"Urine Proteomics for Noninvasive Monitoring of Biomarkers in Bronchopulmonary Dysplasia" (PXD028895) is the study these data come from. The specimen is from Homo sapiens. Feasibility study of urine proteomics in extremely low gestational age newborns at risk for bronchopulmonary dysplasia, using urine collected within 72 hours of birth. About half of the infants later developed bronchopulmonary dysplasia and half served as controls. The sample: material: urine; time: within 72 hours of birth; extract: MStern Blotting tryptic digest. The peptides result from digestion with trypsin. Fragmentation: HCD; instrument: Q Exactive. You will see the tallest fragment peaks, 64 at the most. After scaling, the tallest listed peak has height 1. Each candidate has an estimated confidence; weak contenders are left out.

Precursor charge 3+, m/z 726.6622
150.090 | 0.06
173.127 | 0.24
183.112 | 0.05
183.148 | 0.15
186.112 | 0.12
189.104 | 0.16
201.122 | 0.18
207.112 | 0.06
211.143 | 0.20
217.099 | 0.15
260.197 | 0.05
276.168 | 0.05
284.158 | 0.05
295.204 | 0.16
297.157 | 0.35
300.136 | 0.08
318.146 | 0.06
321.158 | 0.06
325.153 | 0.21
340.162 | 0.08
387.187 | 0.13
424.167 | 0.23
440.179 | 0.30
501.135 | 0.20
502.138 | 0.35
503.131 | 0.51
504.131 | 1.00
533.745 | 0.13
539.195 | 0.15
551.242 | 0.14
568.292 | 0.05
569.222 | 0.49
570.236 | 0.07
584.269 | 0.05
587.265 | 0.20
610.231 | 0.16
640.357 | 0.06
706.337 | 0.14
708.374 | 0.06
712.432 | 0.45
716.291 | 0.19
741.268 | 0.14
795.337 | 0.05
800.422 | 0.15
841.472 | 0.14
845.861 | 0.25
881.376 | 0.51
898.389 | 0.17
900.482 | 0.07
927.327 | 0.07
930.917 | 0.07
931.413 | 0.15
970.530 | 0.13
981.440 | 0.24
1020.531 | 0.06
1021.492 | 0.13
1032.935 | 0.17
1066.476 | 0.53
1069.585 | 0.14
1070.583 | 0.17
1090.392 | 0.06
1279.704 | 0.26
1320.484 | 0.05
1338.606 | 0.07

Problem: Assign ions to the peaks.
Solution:
321.158 y3
424.167 y4
539.195 y5
610.231 y6
741.268 y7
927.327 y9
1090.392 y10
1320.484 y12
795.337 y14++
845.861 y15++
881.376 y16++
930.917 y17++
981.440 y18++
1032.935 y19++
217.099 b2
318.146 b3
201.122 y2-NH3
300.136 b3-H2O
189.104 a2
931.413 y17++ isotope

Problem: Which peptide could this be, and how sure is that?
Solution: LCTVATLRETYGEMADCCAK - almost certain, 99%